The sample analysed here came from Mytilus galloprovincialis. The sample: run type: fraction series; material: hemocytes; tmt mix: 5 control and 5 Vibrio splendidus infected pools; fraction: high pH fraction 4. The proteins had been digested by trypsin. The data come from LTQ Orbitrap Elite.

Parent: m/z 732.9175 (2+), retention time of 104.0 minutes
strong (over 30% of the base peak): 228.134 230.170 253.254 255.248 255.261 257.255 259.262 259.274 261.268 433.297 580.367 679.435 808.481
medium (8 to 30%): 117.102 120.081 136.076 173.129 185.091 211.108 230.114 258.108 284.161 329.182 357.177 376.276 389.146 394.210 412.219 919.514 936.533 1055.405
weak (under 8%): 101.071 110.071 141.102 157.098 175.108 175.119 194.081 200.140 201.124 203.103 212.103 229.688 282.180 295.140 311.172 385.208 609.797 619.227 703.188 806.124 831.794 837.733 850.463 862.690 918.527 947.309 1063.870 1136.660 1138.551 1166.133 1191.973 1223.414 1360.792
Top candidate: VQTTVQEVFGK(+229.16) (confidence 99%)
Precursor error: +1.2 ppm; Share of listed intensity explained: 41%; Source protein: Molecular chaperone DnaK (MGAL_10B029984, A0A8B6FW92); Location: 393-403; Organism: Mytilus galloprovincialis; Order not shown by the fragments: V1-Q2, T4-V5
Assigned peaks: 376.276 y1; 433.297 y2; 580.367 y3; 679.435 y4; 808.481 y5; 936.533 y6; 1136.660 y8; 228.134 b2; 329.182 b3; 918.527 y6-H2O; 919.514 y6-NH3; 211.108 b2-NH3; 311.172 b3-H2O; 412.219 b4-H2O; 200.140 a2; 357.177 internal-VQE; 101.071 imm. Q; 120.081 imm. F; 230.170 cleaved tag